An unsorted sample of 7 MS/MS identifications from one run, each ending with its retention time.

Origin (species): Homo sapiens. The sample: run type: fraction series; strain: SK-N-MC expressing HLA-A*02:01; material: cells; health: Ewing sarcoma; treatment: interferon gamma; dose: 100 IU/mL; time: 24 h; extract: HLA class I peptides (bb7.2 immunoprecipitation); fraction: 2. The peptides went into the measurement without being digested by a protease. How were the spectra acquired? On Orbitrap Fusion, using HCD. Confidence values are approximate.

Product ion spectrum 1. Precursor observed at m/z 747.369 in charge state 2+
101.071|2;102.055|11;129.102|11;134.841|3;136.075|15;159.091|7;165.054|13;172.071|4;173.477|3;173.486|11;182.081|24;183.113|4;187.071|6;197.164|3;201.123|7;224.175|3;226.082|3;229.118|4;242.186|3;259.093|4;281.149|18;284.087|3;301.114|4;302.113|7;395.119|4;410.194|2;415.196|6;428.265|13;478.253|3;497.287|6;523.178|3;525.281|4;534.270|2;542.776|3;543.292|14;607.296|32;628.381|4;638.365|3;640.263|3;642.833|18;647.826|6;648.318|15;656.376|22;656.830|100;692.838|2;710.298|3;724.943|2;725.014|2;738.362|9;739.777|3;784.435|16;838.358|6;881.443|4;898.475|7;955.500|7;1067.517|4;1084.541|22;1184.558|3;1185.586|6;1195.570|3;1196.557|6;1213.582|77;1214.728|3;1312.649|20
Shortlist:
* KLWDIQNGEEVY - 99%
Matched peaks: 101.071 is imm(Q), 102.055 is imm(E), 136.075 is imm(Y), 159.091 is imm(W), 172.071 is int NG, 182.081 is y1, 187.071 is int GE, 201.123 is int DI-28, 224.175 is b2-18, 229.118 is int DI, 242.186 is b2, 259.093 is int EE, 281.149 is y2, 301.114 is int NGE, 302.113 is int WD, 410.194 is y3, 415.196 is int LWD, 428.265 is b3, 478.253 is b8(2+), 525.281 is b4-18, 542.776 is b9(2+), 543.292 is b4, 607.296 is b10(2+), 628.381 is a5, 638.365 is b5-18, 647.826 is b11-18(2+), 648.318 is b11-17(2+), 656.376 is b5, 656.830 is b11(2+), 710.298 is y6, 738.362 is p-18(2+), 784.435 is b6, 838.358 is y7, 881.443 is b7-17, 898.475 is b7, 955.500 is b8, 1067.517 is b9-17, 1084.541 is b9, 1185.586 is a10, 1195.570 is b10-18, 1196.557 is b10-17, 1213.582 is b10, 1312.649 is b11
tR = 73.1 min

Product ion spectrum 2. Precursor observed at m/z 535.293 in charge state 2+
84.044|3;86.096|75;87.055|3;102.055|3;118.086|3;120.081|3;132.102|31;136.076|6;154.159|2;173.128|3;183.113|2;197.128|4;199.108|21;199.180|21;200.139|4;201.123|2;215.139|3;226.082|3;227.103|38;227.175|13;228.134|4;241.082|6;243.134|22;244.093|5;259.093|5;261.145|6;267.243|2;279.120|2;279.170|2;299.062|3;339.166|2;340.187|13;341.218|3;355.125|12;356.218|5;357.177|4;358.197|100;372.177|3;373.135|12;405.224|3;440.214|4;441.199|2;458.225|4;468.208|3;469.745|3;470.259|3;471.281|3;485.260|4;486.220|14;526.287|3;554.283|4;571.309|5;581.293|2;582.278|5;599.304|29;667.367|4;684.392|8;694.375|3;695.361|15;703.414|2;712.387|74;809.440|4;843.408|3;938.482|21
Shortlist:
* IIEENIPEL - 99%
Matched peaks: 84.044 is imm(E-18), 86.096 is imm(L/I), 87.055 is imm(N), 102.055 is imm(E), 132.102 is y1, 199.108 is int PE-28, 199.180 is a2, 200.139 is int NI-28, 226.082 is int EN-18, 227.103 is int PE, 227.175 is b2, 228.134 is int NI, 241.082 is int EE-18, 243.134 is y2-18, 244.093 is int EN, 259.093 is int EE, 261.145 is y2, 339.166 is int ENI-18, 340.187 is y3-18, 355.125 is int EEN-18, 356.218 is b3, 357.177 is int ENI, 358.197 is y3, 372.177 is int IEE, 373.135 is int EEN, 471.281 is y4, 485.260 is b4, 486.220 is int IEEN, 526.287 is p-18(2+), 571.309 is a5, 581.293 is b5-18, 582.278 is b5-17, 599.304 is b5, 684.392 is a6, 694.375 is b6-18, 695.361 is b6-17, 712.387 is b6, 809.440 is b7, 843.408 is y7, 938.482 is b8
tR = 82.5 min

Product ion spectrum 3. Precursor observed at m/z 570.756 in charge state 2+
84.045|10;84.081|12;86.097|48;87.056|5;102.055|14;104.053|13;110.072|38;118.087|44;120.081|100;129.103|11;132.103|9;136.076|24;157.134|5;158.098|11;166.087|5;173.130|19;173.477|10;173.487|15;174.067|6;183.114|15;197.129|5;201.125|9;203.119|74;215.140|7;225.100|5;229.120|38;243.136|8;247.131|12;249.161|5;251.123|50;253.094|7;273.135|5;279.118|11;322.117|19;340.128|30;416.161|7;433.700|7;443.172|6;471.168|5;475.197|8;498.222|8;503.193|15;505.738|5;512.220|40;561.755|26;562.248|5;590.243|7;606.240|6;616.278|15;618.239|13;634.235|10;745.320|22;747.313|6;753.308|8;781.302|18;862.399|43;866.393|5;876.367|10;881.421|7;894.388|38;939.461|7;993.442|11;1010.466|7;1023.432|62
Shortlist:
* FMSDHYLEV - 99%
Matched peaks: 84.045 is imm(E-18), 86.097 is imm(L/I), 102.055 is imm(E), 104.053 is imm(M), 110.072 is imm(H), 118.087 is y1, 120.081 is imm(F), 136.076 is imm(Y), 215.140 is int LE-28, 225.100 is int DH-28, 229.120 is y2-18, 243.136 is int LE, 247.131 is y2, 251.123 is a2, 253.094 is int DH, 279.118 is b2, 322.117 is int SDH-18, 340.128 is int SDH, 416.161 is int DHY, 471.168 is int MSDH, 503.193 is int SDHY, 512.220 is b8(2+), 561.755 is p-18(2+), 562.248 is p-17(2+), 590.243 is a5, 618.239 is b5, 753.308 is a6, 781.302 is b6, 862.399 is y7, 866.393 is a7, 894.388 is b7, 993.442 is y8, 1023.432 is b8
tR = 68.4 min

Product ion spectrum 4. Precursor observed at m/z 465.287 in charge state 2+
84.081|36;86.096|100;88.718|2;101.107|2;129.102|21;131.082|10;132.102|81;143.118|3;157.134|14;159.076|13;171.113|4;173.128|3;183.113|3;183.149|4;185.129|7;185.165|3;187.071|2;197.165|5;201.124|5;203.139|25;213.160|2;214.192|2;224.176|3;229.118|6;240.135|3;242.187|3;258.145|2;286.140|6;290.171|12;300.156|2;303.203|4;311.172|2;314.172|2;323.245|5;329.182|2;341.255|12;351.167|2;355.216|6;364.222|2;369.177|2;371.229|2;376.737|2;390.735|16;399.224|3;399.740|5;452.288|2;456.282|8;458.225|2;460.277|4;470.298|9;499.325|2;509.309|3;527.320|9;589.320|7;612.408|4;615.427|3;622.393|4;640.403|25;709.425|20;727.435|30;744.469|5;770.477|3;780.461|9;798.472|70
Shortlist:
* KLVEGLSAL - 99%
Matched peaks: 84.081 is imm(K-17), 86.096 is imm(L/I), 101.107 is a1, 131.082 is int SA-28, 132.102 is y1, 143.118 is int GL-28, 159.076 is int SA, 171.113 is int GL, 173.128 is int LS-28, 183.113 is int LS-18, 185.129 is y2-18, 185.165 is int LV-28, 187.071 is int EG, 201.124 is int LS, 203.139 is y2, 213.160 is int LV, 214.192 is a2, 224.176 is b2-18, 229.118 is int VE, 240.135 is int GLS-18, 242.187 is b2, 258.145 is int GLS, 286.140 is int VEG, 290.171 is y3, 300.156 is int EGL, 323.245 is b3-18, 329.182 is int GLSA, 341.255 is b3, 355.216 is b7-18(2+), 364.222 is b7(2+), 390.735 is b8-18(2+), 399.224 is int LVEG, 399.740 is b8(2+), 452.288 is b4-18, 456.282 is p-18(2+), 460.277 is y5, 470.298 is b4, 499.325 is a5, 509.309 is b5-18, 527.320 is b5, 589.320 is y6, 612.408 is a6, 622.393 is b6-18, 640.403 is b6, 709.425 is b7-18, 727.435 is b7, 770.477 is a8, 780.461 is b8-18, 798.472 is b8
tR = 64.6 min

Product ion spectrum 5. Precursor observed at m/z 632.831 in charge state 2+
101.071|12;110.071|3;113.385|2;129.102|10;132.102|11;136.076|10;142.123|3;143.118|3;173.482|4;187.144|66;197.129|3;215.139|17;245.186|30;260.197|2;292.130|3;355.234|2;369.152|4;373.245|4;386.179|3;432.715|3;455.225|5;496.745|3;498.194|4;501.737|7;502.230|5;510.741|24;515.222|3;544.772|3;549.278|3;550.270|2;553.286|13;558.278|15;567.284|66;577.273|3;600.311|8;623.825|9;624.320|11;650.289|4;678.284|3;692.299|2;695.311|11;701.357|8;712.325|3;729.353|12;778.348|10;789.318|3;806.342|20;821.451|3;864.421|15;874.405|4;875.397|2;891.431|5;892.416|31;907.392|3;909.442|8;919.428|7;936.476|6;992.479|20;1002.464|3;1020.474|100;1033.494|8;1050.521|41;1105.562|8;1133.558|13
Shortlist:
* TLNDREYQLL - 99%
Matched peaks: 101.071 is imm(Q), 132.102 is y1, 136.076 is imm(Y), 187.144 is a2, 197.129 is b2-18, 215.139 is b2, 245.186 is y2, 292.130 is int YQ, 355.234 is y3-18, 373.245 is y3, 386.179 is int NDR, 501.737 is b8-18(2+), 502.230 is b8-17(2+), 510.741 is b8(2+), 515.222 is int NDRE, 558.278 is b9-18(2+), 567.284 is b9(2+), 577.273 is int REYQ, 600.311 is b5, 623.825 is p-18(2+), 624.320 is p-17(2+), 701.357 is a6, 712.325 is b6-17, 729.353 is b6, 821.451 is y6, 864.421 is a7, 874.405 is b7-18, 875.397 is b7-17, 892.416 is b7, 936.476 is y7, 992.479 is a8, 1002.464 is b8-18, 1020.474 is b8, 1033.494 is y8-17, 1050.521 is y8, 1105.562 is a9, 1133.558 is b9
tR = 64.3 min

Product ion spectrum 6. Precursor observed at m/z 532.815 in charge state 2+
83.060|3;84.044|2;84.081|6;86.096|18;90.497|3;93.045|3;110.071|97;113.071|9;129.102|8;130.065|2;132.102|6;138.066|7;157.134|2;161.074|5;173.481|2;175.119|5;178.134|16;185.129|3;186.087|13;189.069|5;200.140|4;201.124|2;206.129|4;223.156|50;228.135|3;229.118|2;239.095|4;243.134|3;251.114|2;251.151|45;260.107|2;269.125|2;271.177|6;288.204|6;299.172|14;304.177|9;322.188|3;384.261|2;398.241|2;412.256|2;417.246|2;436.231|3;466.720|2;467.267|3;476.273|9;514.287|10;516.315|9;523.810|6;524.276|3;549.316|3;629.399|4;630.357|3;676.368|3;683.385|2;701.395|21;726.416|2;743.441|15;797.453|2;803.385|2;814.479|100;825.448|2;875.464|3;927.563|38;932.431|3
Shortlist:
* HLANIVERL - 99%
Matched peaks: 84.044 is imm(E-18), 86.096 is imm(L/I), 110.071 is imm(H), 132.102 is y1, 157.134 is int LA-28, 185.129 is int LA, 186.087 is int AN, 200.140 is int NI-28, 201.124 is int VE-28, 223.156 is a2, 228.135 is int NI, 229.118 is int VE, 251.151 is b2, 271.177 is y2-17, 288.204 is y2, 299.172 is int LAN, 304.177 is b3-18, 322.188 is b3, 398.241 is int ANIV, 412.256 is int LANI, 417.246 is y3, 436.231 is b4, 467.267 is b8(2+), 516.315 is y4, 523.810 is p-18(2+), 549.316 is b5, 629.399 is y5, 726.416 is y6-17, 743.441 is y6, 797.453 is y7-17, 814.479 is y7, 927.563 is y8
Probable second peptide in the scan: GMAQKTWEL/2 at m/z 532.27, with 189.069 is b2, 260.107 is b3, 676.368 is y5, 803.385 is b7, 875.464 is y7, 932.431 is b8
tR = 58.2 min

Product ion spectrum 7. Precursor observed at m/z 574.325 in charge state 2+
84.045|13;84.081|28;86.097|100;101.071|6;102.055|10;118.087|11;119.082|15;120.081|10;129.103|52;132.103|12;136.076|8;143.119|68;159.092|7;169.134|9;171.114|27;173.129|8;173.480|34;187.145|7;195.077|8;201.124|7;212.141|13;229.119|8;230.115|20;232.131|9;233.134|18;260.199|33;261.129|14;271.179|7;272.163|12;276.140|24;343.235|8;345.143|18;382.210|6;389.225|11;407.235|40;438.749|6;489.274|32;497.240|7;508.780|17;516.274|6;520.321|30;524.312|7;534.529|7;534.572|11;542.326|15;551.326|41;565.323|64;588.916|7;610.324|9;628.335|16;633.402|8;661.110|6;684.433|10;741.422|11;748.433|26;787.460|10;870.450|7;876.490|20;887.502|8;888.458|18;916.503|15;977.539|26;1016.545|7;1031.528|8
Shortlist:
* GLTQDIIM(+15.99)KI - 99%
Matched peaks: 84.045 is imm(Q-17), 84.081 is imm(K-17), 86.097 is imm(L/I), 101.071 is imm(Q), 132.103 is y1, 143.119 is a2, 171.114 is b2, 201.124 is int DI-28, 229.119 is int DI, 230.115 is int TQ, 233.134 is int IM(+15.99)-28, 260.199 is y2, 261.129 is int IM(+15.99), 272.163 is b3, 276.140 is int M(+15.99)K, 343.235 is y3-64, 345.143 is int TQD, 382.210 is b4-18, 389.225 is y3-18, 407.235 is y3, 438.749 is y7(2+), 489.274 is y8(2+), 497.240 is b5-18, 508.780 is b9(2+), 520.321 is y4, 542.326 is p-64(2+), 565.323 is p-18(2+), 610.324 is b6-18, 628.335 is b6, 633.402 is y5, 684.433 is y6-64, 741.422 is b7, 748.433 is y6, 870.450 is b8-18, 876.490 is y7, 888.458 is b8, 977.539 is y8, 1016.545 is b9
tR = 77.0 min